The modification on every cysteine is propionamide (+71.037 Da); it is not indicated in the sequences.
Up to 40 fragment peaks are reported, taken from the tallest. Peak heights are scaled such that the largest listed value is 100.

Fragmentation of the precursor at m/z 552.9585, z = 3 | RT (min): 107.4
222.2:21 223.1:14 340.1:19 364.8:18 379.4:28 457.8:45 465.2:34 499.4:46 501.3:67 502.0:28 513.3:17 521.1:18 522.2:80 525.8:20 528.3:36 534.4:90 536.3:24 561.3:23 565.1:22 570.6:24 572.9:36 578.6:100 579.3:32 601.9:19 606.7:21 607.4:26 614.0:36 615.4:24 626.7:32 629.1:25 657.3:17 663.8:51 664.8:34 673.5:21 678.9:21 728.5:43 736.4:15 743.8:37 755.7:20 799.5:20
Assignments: 501.3 y5; 465.2 y8^2 +WEL; 615.4 b5; 728.5 b6 +L; 364.8 b6^2; 457.8 b7^2 +W; 607.4 b10^2 +ELG; 663.8 b11^2 +I; 522.2 y9^2 or b8^2
Possible sequences:
* DVDRELWELGIPSK - very strong, 99%
Modified residues: none; Elemental formula: C74H117N19O24; Intensity explained: 30%; Bond coverage: 6 of 13; Protein: Glutamine synthetase type III (CPZ25_011230, A0A4P9C8H7); Precursor neutral mass: 1655.854 Da; Residues the ladder does not order: D1-E5, E8-L9, P12-K14

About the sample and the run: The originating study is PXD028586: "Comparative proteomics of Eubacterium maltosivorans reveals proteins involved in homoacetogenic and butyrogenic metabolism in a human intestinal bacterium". Sampled organism(s): Eubacterium maltosivorans. Recorded for this sample: material: cells; time: late exponential phase. Protease: trypsin. Fragment spectra were generated by CID and measured on LTQ Orbitrap. MS2 resolution: low (0.5 m/z tolerance).